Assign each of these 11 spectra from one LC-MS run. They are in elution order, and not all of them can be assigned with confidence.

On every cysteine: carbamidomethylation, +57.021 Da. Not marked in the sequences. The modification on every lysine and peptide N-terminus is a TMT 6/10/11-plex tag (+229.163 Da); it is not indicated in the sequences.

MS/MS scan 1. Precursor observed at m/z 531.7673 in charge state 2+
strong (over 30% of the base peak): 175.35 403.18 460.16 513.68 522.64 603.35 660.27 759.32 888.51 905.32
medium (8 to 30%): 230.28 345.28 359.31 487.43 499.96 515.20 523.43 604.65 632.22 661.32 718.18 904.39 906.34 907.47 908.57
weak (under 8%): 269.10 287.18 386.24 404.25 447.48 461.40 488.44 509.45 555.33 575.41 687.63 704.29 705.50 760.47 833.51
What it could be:
  EEDDGLR, probability 0.60
  DDAEVER, probability 0.15
The evidence is split between these peptides.
Fragment matches under the best match:
- y_1, 175.35
- y_3, 345.28
- y_6, 704.29
- b_1, 359.31
- b_3, 603.35
- b_6, 888.51
- y_4 or a_2, 460.16
- precursor-H2O++, 522.64

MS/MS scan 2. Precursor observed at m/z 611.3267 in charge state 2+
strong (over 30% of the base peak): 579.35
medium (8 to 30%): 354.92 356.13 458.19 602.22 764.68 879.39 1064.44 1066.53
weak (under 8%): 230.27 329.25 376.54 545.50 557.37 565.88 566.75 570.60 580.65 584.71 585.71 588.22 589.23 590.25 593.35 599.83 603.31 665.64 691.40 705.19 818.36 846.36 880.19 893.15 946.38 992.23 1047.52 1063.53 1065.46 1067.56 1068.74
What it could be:
  IDSCLQTR, probability 0.95
Molecular formula: C47[13C]4H89N14[15N]O17S; Backbone bonds with an ion: 6 of 7
Fragment matches:
- y_6, 764.68
- y_7, 879.39
- b_2, 458.19
- b_4, 705.19
- b_5, 818.36
- b_6, 946.38
- b_7, 1047.52
- precursor-H2O++, 602.22

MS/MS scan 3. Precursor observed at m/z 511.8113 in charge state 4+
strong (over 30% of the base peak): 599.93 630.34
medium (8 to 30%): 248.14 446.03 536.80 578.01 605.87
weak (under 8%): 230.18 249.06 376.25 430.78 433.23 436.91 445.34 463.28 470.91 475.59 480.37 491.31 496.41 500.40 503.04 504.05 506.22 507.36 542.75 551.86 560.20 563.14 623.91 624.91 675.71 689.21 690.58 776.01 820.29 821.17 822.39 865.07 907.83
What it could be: no reliable match

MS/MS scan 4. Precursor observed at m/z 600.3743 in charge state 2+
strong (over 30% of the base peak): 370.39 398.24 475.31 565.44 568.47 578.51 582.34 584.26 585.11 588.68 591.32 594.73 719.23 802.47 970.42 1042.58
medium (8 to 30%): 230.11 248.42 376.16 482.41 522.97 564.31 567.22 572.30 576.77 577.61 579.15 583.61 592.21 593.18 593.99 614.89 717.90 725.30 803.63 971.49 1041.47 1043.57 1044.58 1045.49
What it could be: unassigned

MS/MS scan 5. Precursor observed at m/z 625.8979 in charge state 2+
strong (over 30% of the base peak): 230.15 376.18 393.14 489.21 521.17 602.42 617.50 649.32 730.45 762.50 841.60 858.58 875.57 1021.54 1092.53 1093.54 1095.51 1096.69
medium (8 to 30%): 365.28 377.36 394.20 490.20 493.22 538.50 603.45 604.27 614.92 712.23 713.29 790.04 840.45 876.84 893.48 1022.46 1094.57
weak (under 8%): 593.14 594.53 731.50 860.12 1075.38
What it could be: unidentified

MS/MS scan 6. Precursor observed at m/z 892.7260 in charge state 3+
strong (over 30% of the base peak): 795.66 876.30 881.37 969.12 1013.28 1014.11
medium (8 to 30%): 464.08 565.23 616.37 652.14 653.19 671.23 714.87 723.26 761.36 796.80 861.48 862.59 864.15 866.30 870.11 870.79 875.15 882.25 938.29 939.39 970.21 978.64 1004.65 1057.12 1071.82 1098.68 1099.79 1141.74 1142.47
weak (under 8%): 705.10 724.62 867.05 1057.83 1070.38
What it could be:
  MSLDNYSDTTSYMGSAASTSSDR, probability 0.90
Molecular formula: C105[13C]4H171N28[15N]O45S2; Backbone bonds with an ion: 7 of 22; Protein: Guanine nucleotide exchange protein SMCR8 (Smcr8, Q3UMB5)
Fragment matches:
- y_4, 464.08
- y_5, 565.23
- y_6, 652.14
- y_7, 723.26
- y_9, 881.37
- y_10, 938.29
- y_15++, 761.36
- b_13++, 870.11
- b_17++, 1013.28
- y_7-H2O, 705.10
- b_12-H2O++, 795.66
- y_9 isotope, 882.25

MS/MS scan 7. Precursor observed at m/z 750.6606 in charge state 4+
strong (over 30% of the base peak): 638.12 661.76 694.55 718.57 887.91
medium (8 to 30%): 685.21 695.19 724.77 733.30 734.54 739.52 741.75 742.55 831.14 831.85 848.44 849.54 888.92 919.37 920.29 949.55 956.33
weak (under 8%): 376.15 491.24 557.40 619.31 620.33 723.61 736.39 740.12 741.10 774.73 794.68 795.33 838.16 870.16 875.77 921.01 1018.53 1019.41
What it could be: unknown

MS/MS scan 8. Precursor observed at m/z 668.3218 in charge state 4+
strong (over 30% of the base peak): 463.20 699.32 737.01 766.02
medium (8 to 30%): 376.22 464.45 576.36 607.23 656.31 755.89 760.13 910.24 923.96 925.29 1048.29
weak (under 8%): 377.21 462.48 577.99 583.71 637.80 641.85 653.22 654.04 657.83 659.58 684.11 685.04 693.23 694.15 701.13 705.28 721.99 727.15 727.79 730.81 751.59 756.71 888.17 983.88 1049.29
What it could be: unassigned

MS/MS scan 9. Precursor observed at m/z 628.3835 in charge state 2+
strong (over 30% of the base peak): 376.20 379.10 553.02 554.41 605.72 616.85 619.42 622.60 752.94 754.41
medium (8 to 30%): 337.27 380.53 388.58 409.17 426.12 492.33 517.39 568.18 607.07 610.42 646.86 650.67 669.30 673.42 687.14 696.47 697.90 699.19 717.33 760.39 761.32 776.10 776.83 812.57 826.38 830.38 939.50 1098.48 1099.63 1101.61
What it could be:
  SLSLSLPGPR, probability 0.80
Fragment matches:
- y_4, 426.12
- y_8, 826.38
- y_9, 939.50
- b_3, 517.39
- b_5, 717.33
- b_6, 830.38
- y_4-NH3, 409.17
- b_5-H2O, 699.19
- precursor-H2O++, 619.42

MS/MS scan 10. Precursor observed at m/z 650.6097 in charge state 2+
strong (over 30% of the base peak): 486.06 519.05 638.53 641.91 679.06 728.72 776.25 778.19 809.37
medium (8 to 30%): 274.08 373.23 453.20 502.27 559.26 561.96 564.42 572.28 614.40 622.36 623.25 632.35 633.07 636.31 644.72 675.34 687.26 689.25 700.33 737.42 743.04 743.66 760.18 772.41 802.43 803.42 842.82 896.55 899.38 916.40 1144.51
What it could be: no confident match

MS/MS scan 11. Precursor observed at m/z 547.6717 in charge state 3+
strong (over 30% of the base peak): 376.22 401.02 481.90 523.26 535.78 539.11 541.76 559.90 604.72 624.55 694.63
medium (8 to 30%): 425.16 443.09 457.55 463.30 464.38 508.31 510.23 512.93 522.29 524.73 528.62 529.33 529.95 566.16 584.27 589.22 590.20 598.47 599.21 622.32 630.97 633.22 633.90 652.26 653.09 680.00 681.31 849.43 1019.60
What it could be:
  LQLPPALESSK, probability 0.75
Fragment matches:
- y_1, 376.22
- y_2, 463.30
- y_8++, 529.33
- b_3, 584.27
- b_4, 681.31
- b_6, 849.43
- b_6++, 425.16
- b_7++, 481.90
- b_9++, 590.20
- b_10++, 633.22
- b_10-H2O++, 624.55
- precursor-H2O+++, 541.76

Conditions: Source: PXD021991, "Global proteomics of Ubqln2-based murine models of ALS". Organisms in this study: Homo sapiens and Mus musculus. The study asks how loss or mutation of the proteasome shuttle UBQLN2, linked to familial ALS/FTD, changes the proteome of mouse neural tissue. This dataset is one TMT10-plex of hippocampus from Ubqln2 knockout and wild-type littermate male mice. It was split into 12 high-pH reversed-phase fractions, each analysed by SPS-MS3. The digesting enzyme was trypsin. Precursors were fragmented using CID. The fragment scans are low resolution (about ±0.5 m/z).